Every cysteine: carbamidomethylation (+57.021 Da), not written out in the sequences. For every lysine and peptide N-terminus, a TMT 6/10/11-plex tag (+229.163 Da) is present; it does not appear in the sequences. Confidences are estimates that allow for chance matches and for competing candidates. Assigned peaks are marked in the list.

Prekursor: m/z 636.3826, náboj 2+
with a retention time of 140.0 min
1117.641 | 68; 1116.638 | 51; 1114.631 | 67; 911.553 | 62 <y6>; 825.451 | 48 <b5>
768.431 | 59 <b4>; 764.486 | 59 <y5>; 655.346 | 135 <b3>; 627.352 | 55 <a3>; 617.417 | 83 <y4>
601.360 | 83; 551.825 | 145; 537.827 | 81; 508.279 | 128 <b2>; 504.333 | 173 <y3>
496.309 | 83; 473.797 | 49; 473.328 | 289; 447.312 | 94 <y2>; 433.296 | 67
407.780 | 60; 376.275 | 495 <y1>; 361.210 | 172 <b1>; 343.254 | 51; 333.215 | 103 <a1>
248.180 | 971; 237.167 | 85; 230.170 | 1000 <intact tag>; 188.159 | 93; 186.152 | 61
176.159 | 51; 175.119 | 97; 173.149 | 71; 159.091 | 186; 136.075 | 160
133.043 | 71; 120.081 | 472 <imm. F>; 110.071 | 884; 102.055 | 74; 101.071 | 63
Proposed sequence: MFFLGAK [99%]
PTMs: only the fixed ones
Calculated mass: 1270.7513 Da
Matched intensity: 44%
Species: Mus musculus
Precursor neutral mass: 1270.751 Da
Order taken from the database: none

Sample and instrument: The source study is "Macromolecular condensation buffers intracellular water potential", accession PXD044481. The sample was obtained from Mus musculus. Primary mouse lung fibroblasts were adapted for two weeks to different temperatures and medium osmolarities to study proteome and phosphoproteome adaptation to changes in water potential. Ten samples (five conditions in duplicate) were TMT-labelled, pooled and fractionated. The sample: material: primary lung fibroblasts; tmt channels: control, hypoosmotic, hyperosmotic, low temperature, high temperature (duplicates) mixed in one run. The proteins underwent trypsin digestion. Which instrument and fragmentation? Q Exactive and HCD.